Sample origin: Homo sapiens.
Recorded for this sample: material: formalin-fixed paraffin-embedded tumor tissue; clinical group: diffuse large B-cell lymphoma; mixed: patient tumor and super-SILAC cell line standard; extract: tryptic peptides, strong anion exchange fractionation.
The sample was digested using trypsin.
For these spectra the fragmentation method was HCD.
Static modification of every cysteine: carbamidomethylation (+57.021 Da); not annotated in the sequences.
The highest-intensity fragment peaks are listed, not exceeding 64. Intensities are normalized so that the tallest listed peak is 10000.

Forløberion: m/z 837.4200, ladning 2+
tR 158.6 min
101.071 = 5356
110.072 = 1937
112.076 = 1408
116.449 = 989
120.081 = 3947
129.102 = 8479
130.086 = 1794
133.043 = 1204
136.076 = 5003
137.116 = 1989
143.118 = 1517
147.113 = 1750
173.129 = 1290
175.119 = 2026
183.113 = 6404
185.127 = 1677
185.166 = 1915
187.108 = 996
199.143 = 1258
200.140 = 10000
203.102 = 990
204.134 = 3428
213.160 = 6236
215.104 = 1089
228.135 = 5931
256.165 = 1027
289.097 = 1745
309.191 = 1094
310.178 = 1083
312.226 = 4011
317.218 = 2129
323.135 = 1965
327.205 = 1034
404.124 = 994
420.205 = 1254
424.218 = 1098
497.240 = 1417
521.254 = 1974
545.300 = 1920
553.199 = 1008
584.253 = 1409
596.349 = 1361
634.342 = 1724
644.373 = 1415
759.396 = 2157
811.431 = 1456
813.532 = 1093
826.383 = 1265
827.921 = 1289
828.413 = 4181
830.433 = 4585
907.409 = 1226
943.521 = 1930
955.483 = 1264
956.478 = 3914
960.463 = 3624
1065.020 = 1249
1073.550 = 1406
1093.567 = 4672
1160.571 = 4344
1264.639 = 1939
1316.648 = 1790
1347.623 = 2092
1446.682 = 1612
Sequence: QVVDCQ(deam)LADVNNIGK, probability 60% / QVVDCQLADVNNIGK as its M+1 isotope, probability 30%
Deamidation and a 13C precursor both add about 1 Da.
Protein match: Cytosol aminopeptidase (LAP3, P28838) | Residues: 441-455
Explained peaks under the best match:
mz,ion
101.07,a1
129.10,y1-H2O
130.09,y1-NH3
133.04,C(cam) immonium
147.11,y1
187.11,y2-NH3
200.14,a2
204.13,y2
228.14,b2
309.19,b3-H2O
310.18,b3-NH3
317.22,y3
327.21,b3
424.22,b4-H2O
545.30,y5
584.25,b5-H2O
644.37,y6
759.40,y7
826.38,b7-H2O
828.41,prec-H2O²⁺
830.43,y8
943.52,y9
1347.62,y12
1446.68,y13